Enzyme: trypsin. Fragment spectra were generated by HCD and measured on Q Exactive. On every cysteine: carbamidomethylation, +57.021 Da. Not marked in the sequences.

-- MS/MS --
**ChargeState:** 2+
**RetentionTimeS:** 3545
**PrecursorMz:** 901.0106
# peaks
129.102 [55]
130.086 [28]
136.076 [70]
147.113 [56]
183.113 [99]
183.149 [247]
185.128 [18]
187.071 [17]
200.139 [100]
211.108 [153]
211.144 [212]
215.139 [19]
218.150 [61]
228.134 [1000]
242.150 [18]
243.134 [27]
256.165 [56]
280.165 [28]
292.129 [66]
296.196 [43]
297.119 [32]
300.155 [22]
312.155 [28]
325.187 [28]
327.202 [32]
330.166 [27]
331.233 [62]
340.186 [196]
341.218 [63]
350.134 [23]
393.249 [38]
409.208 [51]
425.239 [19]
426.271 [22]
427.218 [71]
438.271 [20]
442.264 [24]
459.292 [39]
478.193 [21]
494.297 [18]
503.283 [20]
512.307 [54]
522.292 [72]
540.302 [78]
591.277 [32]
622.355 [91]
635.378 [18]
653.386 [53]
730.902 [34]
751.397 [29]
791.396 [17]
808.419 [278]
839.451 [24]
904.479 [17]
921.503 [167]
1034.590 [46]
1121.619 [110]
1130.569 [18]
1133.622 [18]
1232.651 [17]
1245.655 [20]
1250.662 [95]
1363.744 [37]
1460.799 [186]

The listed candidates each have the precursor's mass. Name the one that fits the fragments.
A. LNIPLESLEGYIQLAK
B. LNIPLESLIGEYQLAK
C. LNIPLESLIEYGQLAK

Answer: B

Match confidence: very high
Ion assignments: [(147.11, "y1 +K"), (218.15, "y2 +A"), (331.23, "y3 +L"), (459.29, "y4 +Q"), (622.36, "y5 +Y"), (751.40, "y6 +E"), (808.42, "y7 +G"), (921.50, "y8 +I"), (1034.59, "y9 +L"), (1121.62, "y10 +S"), (1250.66, "y11 +E"), (1363.74, "y12 +L"), (1460.80, "y13 +P"), (730.90, "y13²⁺"), (228.13, "b2 +LN"), (341.22, "b3 +I"), (438.27, "b4 +P"), (129.10, "y1-H2O"), (130.09, "y1-NH3"), (442.26, "y4-NH3"), (791.40, "y7-NH3"), (904.48, "y8-NH3"), (1232.65, "y11-H2O"), (211.11, "b2-NH3"), (200.14, "a2"), (183.15, "internal IP-CO"), (185.13, "internal LA"), (187.07, "internal GE"), (211.14, "internal IP"), (215.14, "internal LE-CO"), (242.15, "internal QL"), (243.13, "internal LE"), (292.13, "internal YQ"), (300.16, "internal IGE"), (312.16, "internal LES-H2O"), (325.19, "internal NIP"), (330.17, "internal LES"), (340.19, "internal PLE"), (350.13, "internal GEY"), (427.22, "internal PLES"), (478.19, "internal GEYQ"), (540.30, "internal PLESL"), (653.39, "internal PLESLI"), (136.08, "immonium Y")]